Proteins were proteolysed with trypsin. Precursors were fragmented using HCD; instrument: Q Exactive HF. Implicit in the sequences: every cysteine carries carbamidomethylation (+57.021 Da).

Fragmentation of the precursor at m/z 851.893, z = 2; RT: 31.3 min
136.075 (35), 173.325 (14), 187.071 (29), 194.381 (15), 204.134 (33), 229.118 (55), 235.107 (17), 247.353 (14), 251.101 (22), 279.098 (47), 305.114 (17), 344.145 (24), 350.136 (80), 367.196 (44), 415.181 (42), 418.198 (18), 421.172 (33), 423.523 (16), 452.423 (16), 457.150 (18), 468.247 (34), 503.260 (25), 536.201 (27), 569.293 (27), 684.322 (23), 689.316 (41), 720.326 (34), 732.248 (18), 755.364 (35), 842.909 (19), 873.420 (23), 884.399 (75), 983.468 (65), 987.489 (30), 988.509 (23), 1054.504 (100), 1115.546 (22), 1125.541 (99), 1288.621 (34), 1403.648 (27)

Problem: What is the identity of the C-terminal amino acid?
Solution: K (lysine).

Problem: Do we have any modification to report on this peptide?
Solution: No.

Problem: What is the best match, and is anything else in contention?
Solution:
  ADIDYAAVEADTTYGK, probability 99%

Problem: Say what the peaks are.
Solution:
  204.134 y2 +GK
  367.196 y3 +Y
  468.247 y4 +T
  569.293 y5 +T
  684.322 y6 +D
  755.364 y7 +A
  884.399 y8 +E
  983.468 y9 +V
  1054.504 y10 +A
  1125.541 y11 +A
  1288.621 y12 +Y
  1403.648 y13 +D
  187.071 b2 +AD
  415.181 b4 +ID
  720.326 b7 +YAA
  229.118 int. DI
  235.107 int. YA
  251.101 int. DY-CO
  279.098 int. DY
  344.145 int. DID
  350.136 int. DYA
  421.172 int. DYAA
  136.075 Imm-Y